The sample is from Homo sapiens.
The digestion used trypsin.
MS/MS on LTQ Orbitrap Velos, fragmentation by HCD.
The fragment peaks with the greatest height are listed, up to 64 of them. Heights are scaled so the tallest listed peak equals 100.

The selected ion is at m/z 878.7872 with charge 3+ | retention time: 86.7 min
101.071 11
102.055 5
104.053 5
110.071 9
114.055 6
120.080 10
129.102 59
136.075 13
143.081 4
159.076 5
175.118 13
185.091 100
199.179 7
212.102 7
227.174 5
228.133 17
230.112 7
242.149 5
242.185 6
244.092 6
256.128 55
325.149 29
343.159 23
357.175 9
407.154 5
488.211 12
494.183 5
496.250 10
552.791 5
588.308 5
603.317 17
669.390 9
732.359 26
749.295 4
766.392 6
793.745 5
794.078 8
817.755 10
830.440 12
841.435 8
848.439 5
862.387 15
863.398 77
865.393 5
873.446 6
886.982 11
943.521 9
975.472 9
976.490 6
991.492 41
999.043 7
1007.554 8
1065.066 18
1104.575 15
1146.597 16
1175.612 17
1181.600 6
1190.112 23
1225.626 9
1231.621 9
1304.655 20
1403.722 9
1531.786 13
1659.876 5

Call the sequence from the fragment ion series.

Neutral mass 2633.340 Da (precursor m/z 878.7872, 3+).

y series, read from the C-terminus, starting from water plus a proton (19.018):
y1 175.118: +156.100 = R
y 603.317: +428.199 = a stretch of undetermined residues
y 732.359: +129.042 = E
y 863.398: +131.039 = M
y 991.492: +128.094 = K
y 1104.575: +113.083 = L/I
y 1175.612: +71.037 = A
y 1304.655: +129.043 = E
y 1403.722: +99.067 = V
y 1531.786: +128.064 = Q
y 1659.876: +128.090 = K
Delta (MH+ - last y): 974.47 = a stretch of undetermined residues

b-ion ladder, read starting at the N-terminus, from a single proton (1.007):
b1 114.055: +113.048 = A with the terminal +42.01
b2 185.091: +71.036 = A
b3 256.128: +71.037 = A
b4 343.159: +87.031 = S
b 862.387: +519.228 = a stretch of undetermined residues
b 975.472: +113.085 = L/I
b 1231.621: +256.149 = a gap, perhaps K + Q

Putting the steps together: (ac)-AAAS(519.228 Da)LKQVEALKME(428.199 Da)R. This is not a full sequence. L is written for L/I.

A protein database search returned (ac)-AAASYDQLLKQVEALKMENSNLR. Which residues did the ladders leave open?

519.228 Da is YDQL, whose residues add up to 519.233.
428.199 Da is NSNL, whose residues add up to 428.202.
Whole peptide: calculated 2633.348 Da, measured 2633.340.

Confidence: 99%
Peak labels: 175.118 y1, 603.317 y5, 732.359 y6, 863.398 y7, 991.492 y8, 496.250 y8^2, 1104.575 y9, 552.791 y9^2, 1175.612 y10, 588.308 y10^2, 1304.655 y11, 1403.722 y12, 1531.786 y13, 766.392 y13^2, 1659.876 y14, 830.440 y14^2, 886.982 y15^2, 943.521 y16^2, 1007.554 y17^2, 1065.066 y18^2, 1146.597 y19^2, 1190.112 y20^2, 793.745 y20^3, 1225.626 y21^2, 114.055 b1, 185.091 b2, 256.128 b3, 343.159 b4, 862.387 b8, 975.472 b9, 1231.621 b11, 999.043 y17-NH3^2, 1181.600 y20-NH3^2, 325.149 b4-H2O, 488.211 b5-H2O, 228.133 a3, 143.081 int AA, 159.076 int AS, 199.179 int LL-CO, 212.102 int AAS-H2O, 227.174 int LL, 230.112 int AAS, 242.149 int QL, 242.185 int LK, 244.092 int DQ, 357.175 int DQL, 407.154 int YDQ, 494.183 int SYDQ, 101.071 imm. Q, 102.055 imm. E, 104.053 imm. M, 136.075 imm. Y, 794.078 y20^3 M+1, 976.490 b9 M+1